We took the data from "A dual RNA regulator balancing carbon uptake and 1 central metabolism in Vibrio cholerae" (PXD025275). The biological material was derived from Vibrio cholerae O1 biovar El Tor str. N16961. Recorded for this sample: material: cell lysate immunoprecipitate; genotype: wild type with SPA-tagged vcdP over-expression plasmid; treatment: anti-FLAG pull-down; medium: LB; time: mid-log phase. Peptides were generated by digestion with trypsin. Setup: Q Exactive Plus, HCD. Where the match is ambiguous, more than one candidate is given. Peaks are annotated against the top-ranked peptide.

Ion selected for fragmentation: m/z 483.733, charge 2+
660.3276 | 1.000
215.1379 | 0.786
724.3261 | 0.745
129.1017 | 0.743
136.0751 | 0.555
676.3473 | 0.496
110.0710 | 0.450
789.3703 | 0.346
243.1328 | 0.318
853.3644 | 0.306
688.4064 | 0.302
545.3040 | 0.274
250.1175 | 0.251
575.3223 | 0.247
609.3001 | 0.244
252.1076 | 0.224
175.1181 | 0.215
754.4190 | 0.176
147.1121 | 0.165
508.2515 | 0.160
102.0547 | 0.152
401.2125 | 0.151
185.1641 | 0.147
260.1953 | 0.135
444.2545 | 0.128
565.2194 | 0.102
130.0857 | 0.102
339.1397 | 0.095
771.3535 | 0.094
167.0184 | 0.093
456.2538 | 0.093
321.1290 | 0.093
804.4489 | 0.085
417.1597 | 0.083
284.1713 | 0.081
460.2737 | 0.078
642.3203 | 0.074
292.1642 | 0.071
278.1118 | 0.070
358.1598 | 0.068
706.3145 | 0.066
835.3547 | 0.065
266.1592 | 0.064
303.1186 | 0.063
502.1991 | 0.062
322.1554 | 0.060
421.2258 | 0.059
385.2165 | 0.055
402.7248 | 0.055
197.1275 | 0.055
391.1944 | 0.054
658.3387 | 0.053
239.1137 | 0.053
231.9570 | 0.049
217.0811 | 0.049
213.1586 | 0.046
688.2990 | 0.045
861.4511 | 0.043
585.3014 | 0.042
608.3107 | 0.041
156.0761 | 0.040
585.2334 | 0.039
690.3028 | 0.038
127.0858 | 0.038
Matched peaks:
ion	m/z
imm(E)	102.0547
y1	175.1181
a2	215.1379
b2	243.1328
y2	322.1554
b3	358.1598
y3	421.2258
y4-CH4SO	444.2545
y4	508.2515
y5-CH4SO	545.3040
y5	609.3001
y6-CH4SO	660.3276
y6-H2O	706.3145
y6	724.3261
y7-CH4SO	789.3703
y7-H2O	835.3547
y7	853.3644
First choice: LEDTSVM(ox)R, near certain, 99%
Chemical formula: C38H67N11O16S | Calculated monoisotopic mass: 965.4488 Da | Bond coverage: 7 of 7 | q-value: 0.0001 | Protein's organism: Vibrio cholerae | Order not shown by the fragments: none